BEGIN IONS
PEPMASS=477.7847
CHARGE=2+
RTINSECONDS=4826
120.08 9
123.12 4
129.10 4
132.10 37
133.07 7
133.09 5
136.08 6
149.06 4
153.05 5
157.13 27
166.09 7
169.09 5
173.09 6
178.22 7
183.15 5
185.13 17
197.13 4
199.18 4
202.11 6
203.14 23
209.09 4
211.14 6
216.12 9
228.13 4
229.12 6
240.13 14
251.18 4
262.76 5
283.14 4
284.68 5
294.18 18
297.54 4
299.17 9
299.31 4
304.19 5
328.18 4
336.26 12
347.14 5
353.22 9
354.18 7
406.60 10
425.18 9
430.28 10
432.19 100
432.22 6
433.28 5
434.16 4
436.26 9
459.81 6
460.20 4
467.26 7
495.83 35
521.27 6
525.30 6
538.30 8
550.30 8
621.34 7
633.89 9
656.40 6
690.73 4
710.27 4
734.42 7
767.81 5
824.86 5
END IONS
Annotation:
| m/z | ion |
|---|---|
| 132.10 | y1+ |
| 157.13 | a2+ |
| 185.13 | b2+ |
| 203.14 | y2+ |
| 240.13 | internal-PAA |
| 283.14 | internal-NPA |
| 299.17 | b3+ |
| 304.19 | y3+ |
| 353.22 | internal-PAAL |
| 354.18 | internal-NPAA |
| 467.26 | b5+ |
| 521.27 | b6-NH3+ |
| 525.30 | internal-PAALTA |
| 538.30 | b6+ |
| 656.40 | y7+ |
| 734.42 | b8-H2O+ |
Best hit: ALNPAALTAL (99%)
Elemental formula: C43H75N11O13; Calculated mass: 953.5546 Da; Mass error: +0.3 ppm; Explained intensity: 31%; Backbone bonds with an ion: 7 of 9; Source protein: Probable RNA-binding protein 23 (RBM23, Q86U06); Residues: 408-417; Taxon: Homo sapiens; Residues whose order the peaks leave open: A1-L2, P4-A5

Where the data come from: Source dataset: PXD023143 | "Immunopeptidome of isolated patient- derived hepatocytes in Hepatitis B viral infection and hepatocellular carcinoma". organism=Homo sapiens. Measurement was carried out with no protease digestion. Recorded with HCD fragmentation (instrument: Orbitrap Fusion Lumos).